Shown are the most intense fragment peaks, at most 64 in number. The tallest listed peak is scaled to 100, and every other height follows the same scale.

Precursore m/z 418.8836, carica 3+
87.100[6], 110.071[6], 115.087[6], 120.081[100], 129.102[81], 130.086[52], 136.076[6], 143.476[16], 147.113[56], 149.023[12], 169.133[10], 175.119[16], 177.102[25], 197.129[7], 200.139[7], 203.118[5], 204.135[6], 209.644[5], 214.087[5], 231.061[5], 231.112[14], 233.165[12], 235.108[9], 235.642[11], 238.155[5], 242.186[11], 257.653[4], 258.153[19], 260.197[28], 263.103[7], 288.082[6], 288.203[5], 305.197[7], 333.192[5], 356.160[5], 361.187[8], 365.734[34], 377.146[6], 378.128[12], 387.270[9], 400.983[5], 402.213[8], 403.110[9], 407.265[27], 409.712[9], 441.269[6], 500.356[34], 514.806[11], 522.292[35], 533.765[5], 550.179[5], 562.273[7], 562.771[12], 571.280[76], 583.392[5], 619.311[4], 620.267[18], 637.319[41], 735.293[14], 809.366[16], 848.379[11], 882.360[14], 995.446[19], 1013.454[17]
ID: IKGFD(cam)DDFIK - 0.90
PTMs: carbamidomethylation on D5 | Formula: C58H87N13O18 | Calculated monoisotopic mass: 1253.6292 Da | Organism: Caenorhabditis elegans | Precursor neutral mass: 1253.629 Da | Order not shown by the fragments: G3-F4
Peak assignments: y1 147.11 | y2 260.20 | y3 407.27 | y3^2+ 204.14 | y4 522.29 | y5 637.32 | y6 809.37 | y8 1013.45 | y9^2+ 571.28 | b2 242.19 | b7 848.38 | b8 995.45 | y1-H2O 129.10 | y1-NH3 130.09 | y5-H2O 619.31 | y9-H2O^2+ 562.27 | y9-NH3^2+ 562.77 | int. DD 231.06 | int. DF-CO 235.11 | int. DF 263.10 | int. D(cam)D 288.08 | int. KGF 333.19 | int. GFD(cam) 377.15 | int. DDF 378.13 | int. D(cam)DD 403.11 | int. FD(cam)DD 550.18 | imm F 120.08

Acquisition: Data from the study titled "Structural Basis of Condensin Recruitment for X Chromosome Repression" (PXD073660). Organism: Caenorhabditis elegans. The study asks how the C. elegans dosage compensation condensin IDC is recruited to the X chromosomes and identifies SDC-3 as an adaptor binding the DPY-27 elbow. Purified recombinant condensin IDC subcomplexes and SDC-3 fragments were cross-linked with BS3 and analysed by cross-linking mass spectrometry to support cryo-EM structural modelling. The sample: treatment: BS3 cross-linking; dose: 0.5 mM BS3; extract: in-gel trypsin digest of cross-linked bands. Cleavage enzyme: trypsin. These spectra were measured on Orbitrap Ascend.